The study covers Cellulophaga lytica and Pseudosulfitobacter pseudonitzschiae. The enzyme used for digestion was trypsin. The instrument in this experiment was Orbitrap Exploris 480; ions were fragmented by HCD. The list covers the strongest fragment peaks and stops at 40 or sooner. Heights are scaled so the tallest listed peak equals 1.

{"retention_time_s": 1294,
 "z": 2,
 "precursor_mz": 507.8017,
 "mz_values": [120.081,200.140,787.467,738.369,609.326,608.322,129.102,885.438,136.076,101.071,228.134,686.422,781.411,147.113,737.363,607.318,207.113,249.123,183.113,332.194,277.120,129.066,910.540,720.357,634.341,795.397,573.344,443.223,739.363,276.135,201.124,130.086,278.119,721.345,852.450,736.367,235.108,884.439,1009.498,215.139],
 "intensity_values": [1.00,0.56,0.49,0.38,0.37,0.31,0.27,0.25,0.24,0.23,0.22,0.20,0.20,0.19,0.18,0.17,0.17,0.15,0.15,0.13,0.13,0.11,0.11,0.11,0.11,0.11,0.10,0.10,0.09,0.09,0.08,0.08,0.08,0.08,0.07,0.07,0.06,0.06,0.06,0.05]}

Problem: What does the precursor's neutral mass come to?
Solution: First m/z − 1.00728, then × 2: 1013.589 Da.

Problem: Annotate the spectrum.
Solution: 101.071 -> Q immonium | 129.102 -> y1-H2O | 130.086 -> y1-NH3 | 147.113 -> y1 | 200.140 -> a2 | 201.124 -> y2-NH3 | 228.134 -> b2 | 686.422 -> y6 | 787.467 -> y7

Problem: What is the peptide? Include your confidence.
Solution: NLTLQQVAK
Confidence in the match: high
Probable co-eluting peptide: GAFEFQGQK (2+), giving 129.066 -> b2 | 276.135 -> b3 | 332.194 -> y3 | 607.318 -> y5 | 736.367 -> y6